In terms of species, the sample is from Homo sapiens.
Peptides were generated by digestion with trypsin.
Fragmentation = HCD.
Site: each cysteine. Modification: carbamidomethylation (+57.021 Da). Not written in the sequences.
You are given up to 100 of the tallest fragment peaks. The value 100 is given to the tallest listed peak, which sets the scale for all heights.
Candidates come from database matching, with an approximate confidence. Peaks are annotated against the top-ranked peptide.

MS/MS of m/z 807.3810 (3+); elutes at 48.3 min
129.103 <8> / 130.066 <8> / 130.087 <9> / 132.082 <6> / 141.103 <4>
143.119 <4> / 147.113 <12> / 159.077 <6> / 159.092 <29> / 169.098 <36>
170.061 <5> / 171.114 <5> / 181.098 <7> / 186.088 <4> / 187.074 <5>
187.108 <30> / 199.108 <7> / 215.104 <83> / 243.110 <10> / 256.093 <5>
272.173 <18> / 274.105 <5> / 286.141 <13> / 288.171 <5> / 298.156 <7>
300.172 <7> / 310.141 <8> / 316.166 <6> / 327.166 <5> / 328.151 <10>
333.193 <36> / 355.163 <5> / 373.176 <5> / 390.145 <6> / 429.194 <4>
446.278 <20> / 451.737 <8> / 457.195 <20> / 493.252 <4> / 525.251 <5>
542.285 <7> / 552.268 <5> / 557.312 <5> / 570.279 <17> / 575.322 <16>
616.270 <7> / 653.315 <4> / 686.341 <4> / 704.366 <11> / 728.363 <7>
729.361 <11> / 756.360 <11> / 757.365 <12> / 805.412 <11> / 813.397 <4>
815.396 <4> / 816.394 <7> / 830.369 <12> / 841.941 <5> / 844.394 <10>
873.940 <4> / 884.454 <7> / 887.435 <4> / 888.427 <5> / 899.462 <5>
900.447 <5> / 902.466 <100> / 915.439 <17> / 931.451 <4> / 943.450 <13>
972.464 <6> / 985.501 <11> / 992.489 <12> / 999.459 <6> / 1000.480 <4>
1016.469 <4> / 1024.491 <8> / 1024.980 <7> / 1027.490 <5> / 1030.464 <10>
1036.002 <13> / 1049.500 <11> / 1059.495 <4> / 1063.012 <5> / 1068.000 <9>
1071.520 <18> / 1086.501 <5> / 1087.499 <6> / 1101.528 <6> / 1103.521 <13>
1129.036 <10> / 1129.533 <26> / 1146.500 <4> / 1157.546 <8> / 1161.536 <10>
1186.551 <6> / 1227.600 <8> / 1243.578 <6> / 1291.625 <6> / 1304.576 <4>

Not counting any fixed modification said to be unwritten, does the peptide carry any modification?
The answer is yes: oxidation on M14.

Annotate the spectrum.
147.113 is y1 +K, 333.193 is y2 +W, 446.278 is y3 +L, 575.322 is y4 +E, 704.366 is y5 +E, 805.412 is y6 +T, 902.466 is y7 +P, 451.737 is y7^2, 1049.500 is y8 +M(ox), 525.251 is y8^2, 873.940 is y14^2, 931.451 is y15^2 +D, 1024.491 is y17^2 +GE, 1068.000 is y18^2 +S, 1103.521 is y19^2 +A, 215.104 is b2 +VD, 286.141 is b3 +A, 373.176 is b4 +S, 830.369 is b8, 943.450 is b9 +L, 1129.533 is b10 +W, 1186.551 is b11 +G, 1243.578 is b12 +G, 129.103 is y1-H2O, 130.087 is y1-NH3, 316.166 is y2-NH3, 557.312 is y4-H2O, 884.454 is y7-H2O, 985.501 is y8-CH4SO, 493.252 is y8-CH4SO^2, 1227.600 is y11-CH4SO, 841.941 is y14-CH4SO^2, 992.489 is y17-CH4SO^2, 1036.002 is y18-CH4SO^2, 1059.495 is y18-NH3^2, 1071.520 is y19-CH4SO^2, 355.163 is b4-H2O, 187.108 is a2, 159.077 is int(AS), 171.114 is int(PT-CO), 181.098 is int(PT-H2O), 186.088 is int(GQ), 187.074 is int(DA), 199.108 is int(PT), 243.110 is int(GGQ), 256.093 is int(DAS-H2O), 274.105 is int(DAS), 300.172 is int(LW), 310.141 is int(PTE-H2O), 328.151 is int(PTE), 390.145 is int(GGQM(ox)), 457.195 is int(PTEE), 570.279 is int(PTEEL), 756.360 is int(PTEELW), 159.092 is imm W

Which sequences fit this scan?
VDASGEDRLWGGQM(ox)PTEELWK
Probability: 0.99
Could also be: none in contention

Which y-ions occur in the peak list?
y1, y2, y3, y4, y5, y6, y7, y8, y14, y15, y17, y18 and y19.

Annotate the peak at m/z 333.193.
m/z 333.193 = y2; the last 2 residues (WK), charge 1+.

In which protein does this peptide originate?
Insulin-like peptide INSL5 (INSL5, Q9Y5Q6), residues 85 to 105.

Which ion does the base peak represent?
You are looking at y7 at m/z 902.466, which corresponds to the last 7 residues (PTEELWK), charge 1+.